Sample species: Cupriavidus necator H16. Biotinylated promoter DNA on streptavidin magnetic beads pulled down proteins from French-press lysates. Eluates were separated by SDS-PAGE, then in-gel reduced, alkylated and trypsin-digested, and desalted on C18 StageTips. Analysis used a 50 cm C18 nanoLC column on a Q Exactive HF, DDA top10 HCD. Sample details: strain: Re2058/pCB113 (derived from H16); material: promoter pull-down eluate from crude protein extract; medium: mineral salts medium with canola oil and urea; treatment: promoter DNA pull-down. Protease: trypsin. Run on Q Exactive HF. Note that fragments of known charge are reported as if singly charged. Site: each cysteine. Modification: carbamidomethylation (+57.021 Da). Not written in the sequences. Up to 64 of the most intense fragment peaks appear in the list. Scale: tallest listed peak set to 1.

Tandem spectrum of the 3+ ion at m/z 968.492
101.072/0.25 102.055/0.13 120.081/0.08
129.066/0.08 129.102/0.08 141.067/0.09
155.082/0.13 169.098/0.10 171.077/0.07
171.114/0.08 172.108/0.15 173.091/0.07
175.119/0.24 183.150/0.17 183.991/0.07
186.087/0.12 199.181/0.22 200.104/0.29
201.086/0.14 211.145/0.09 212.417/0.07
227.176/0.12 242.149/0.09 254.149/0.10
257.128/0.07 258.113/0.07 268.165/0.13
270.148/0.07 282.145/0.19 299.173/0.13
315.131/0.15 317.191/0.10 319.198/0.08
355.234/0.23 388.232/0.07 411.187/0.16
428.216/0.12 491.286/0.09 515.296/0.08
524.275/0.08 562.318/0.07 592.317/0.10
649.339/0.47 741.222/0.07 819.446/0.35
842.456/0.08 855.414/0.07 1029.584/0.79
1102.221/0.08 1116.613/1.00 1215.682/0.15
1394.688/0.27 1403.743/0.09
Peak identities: 175.119 y1 | 317.191 y3 | 388.232 y4 | 592.317 y6 | 649.339 y7 | 819.446 y9 | 1029.584 y11 | 515.296 y11^2 | 1116.613 y12 | 1215.682 y13 | 1403.743 y15 | 227.176 b2 | 355.234 b3 | 855.414 b9 | 199.181 a2 | 129.066 int. AG | 171.114 int. LG | 172.108 int. QA-CO | 173.091 int. AE-CO | 183.150 int. PL-CO | 186.087 int. AGG | 200.104 int. QA | 201.086 int. AE | 211.145 int. PL | 242.149 int. IQ | 268.165 int. PLG | 299.173 int. LAGG | 315.131 int. AGDA | 101.072 imm. Q | 102.055 imm. E | 120.081 imm. F
Rank 1: LIQAGDADAM[+15.9949]LAGGAESTVSPLGIGGFAAAR
Estimated confidence: 0.90
Competing matches: -
PTMs: oxidation on M10; Formula: C124H203N35O43S; Backbone bonds with an ion: 13 of 30; Taxon: Cupriavidus necator